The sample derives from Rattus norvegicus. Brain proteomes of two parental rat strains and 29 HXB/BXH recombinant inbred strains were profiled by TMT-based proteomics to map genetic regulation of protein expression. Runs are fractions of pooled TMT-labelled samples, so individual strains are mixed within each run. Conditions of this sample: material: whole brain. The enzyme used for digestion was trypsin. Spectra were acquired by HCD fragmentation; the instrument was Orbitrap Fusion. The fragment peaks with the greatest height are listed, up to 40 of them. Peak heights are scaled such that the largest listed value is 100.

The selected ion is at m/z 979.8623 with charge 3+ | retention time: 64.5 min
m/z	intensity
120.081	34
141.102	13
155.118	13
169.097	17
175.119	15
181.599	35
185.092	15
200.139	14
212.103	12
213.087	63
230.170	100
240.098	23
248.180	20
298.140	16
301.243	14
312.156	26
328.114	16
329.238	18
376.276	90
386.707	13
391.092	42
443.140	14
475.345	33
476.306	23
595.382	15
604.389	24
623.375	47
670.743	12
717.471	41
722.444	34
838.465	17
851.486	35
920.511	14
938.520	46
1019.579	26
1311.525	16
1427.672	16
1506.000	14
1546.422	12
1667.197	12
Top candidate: [+229.1629]-VFFVESVC[+57.0215]DDPDVIAANILEVK[+229.1629] (prob. 99%)
Chemical formula: C128[13C]8H215N27[15N]2O40S | Precursor error: +1.4 ppm | Backbone bonds with an ion: 11 of 21 | Protein's organism: Rattus norvegicus | Neutral mass: 2936.565 Da
Assignments:
120.081	34	imm F
141.102	13	none
155.118	13	none
169.097	17	none
175.119	15	none
181.599	35	none
185.092	15	DP-28 internal
200.139	14	none
212.103	12	none
213.087	63	DP internal
230.170	100	cleaved tag
240.098	23	none
248.180	20	none
298.140	16	none
301.243	14	a1
312.156	26	PDV internal
328.114	16	DDP internal
329.238	18	b1
376.276	90	y1
386.707	13	none
391.092	42	C[+57.0215]DD internal
443.140	14	DDPD internal
475.345	33	y2
476.306	23	b2
595.382	15	a3
604.389	24	y3
623.375	47	b3
670.743	12	none
717.471	41	y4
722.444	34	b4
838.465	17	none
851.486	35	b5
920.511	14	b6-18
938.520	46	b6
1019.579	26	b7-18
1311.525	16	none
1427.672	16	b10
1506.000	14	none
1546.422	12	none
1667.197	12	none